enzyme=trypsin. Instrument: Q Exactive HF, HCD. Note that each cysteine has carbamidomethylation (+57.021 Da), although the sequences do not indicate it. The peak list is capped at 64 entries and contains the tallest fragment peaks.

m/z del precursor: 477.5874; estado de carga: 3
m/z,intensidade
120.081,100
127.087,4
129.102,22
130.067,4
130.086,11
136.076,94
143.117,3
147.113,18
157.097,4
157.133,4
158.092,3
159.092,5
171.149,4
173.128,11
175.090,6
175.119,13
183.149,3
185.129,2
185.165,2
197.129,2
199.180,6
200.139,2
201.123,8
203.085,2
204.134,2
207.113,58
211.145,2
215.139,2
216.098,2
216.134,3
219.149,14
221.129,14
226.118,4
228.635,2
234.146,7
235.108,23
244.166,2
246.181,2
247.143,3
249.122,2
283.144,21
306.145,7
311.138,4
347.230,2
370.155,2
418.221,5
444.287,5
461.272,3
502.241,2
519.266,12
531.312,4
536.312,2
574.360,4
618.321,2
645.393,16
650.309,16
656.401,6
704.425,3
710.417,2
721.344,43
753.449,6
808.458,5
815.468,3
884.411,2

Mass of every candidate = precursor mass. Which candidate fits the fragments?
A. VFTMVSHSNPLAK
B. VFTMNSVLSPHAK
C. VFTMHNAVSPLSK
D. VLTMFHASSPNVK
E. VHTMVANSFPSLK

Best fit: C
In terms of matched b and y ions, the counts are 3 for A, 2 for B, 7 for C, 2 for D and 3 for E.

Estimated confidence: 0.99
What each peak is: y1 +K = 147.113, y2 +S = 234.146, y3 +L = 347.230, y4 +P = 444.287, y5 +S = 531.312, y8 +NAV = 815.468, b2 +VF = 247.143, y1-18 = 129.102, y1-17 = 130.086, y2-18 = 216.134, a2 = 219.149, internal-TMH = 370.155, Imm-F = 120.081
Probable second peptide in the scan: AYAMTGWR (2+, m/z 478.23): y1 = 175.119, b2 = 235.108, b3 = 306.145, y3 = 418.221, y4 = 519.266, y5 = 650.309, y6 = 721.344, y7 = 884.411